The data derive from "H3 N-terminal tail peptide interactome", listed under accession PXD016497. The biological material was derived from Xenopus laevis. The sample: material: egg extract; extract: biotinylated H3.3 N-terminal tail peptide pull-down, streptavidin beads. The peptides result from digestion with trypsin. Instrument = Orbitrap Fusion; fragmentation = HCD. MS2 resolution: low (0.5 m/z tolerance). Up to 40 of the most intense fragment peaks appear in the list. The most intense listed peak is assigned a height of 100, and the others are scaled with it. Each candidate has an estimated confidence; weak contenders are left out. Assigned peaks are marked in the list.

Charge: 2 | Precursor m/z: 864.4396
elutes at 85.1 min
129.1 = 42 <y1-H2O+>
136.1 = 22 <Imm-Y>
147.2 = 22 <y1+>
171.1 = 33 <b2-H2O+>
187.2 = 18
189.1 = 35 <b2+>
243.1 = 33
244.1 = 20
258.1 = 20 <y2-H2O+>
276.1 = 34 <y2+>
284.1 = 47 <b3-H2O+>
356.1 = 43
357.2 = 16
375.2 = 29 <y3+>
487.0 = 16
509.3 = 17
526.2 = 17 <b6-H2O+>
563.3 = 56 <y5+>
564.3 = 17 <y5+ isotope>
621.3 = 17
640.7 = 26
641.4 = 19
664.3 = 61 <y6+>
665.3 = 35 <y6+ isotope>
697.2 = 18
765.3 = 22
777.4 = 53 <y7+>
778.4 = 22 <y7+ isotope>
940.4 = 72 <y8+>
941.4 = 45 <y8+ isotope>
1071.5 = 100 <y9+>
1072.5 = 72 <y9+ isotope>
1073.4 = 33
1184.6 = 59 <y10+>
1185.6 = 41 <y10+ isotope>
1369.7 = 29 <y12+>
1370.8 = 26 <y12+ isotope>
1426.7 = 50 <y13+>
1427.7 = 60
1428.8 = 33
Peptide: STIGGQIMYLTGMVEK (0.99)
Modified residues: none
Matched intensity: 73%
Bonds covered: 12 of 15
Observed mass: 1726.865 Da
Order not shown by the fragments: S1-T2, G5-Q6, G12-M13